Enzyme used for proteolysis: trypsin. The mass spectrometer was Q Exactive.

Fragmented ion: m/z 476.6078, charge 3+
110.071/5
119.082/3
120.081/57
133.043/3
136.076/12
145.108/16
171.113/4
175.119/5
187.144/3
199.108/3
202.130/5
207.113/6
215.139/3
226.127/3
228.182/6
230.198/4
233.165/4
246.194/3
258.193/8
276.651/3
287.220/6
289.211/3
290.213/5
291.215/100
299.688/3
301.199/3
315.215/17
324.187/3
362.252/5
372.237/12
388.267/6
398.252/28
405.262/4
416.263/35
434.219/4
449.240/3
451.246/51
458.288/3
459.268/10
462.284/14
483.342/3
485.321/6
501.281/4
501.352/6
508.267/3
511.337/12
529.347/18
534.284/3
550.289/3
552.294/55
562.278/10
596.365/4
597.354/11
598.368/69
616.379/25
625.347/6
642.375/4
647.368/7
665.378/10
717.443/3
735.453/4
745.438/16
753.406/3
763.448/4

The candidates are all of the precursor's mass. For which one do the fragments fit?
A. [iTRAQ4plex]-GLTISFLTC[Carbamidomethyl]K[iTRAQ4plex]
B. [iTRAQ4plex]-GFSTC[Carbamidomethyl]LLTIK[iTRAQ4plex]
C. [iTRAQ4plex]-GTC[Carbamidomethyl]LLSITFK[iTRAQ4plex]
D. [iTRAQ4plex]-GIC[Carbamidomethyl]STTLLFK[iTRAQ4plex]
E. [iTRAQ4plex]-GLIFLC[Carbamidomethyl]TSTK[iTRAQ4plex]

A
Matching the b and y ions to the spectrum gives 12 for A, 2 for B, 2 for C, 4 for D and 3 for E.

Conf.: firm
Matched peaks: F immonium = 120.08, C(cam) immonium = 133.04, cleaved tag = 145.11, internal LT-CO = 187.14, b1 = 202.13, internal LT = 215.14, y2²⁺ = 226.13, y3²⁺ = 276.65, a2 = 287.22, y1 = 291.22, b2 = 315.22, y4-H2O²⁺ = 324.19, a3 = 388.27, b3-H2O = 398.25, b3 = 416.26, y2-NH3 = 434.22, internal TISF = 449.24, y2 = 451.25, a4 = 501.35, b4-H2O = 511.34, b4 = 529.35, y3-H2O = 534.28, y3 = 552.29, b5-H2O = 598.37, b5 = 616.38, y4-H2O = 647.37, y4 = 665.38, a6 = 735.45, b6-H2O = 745.44, b6 = 763.45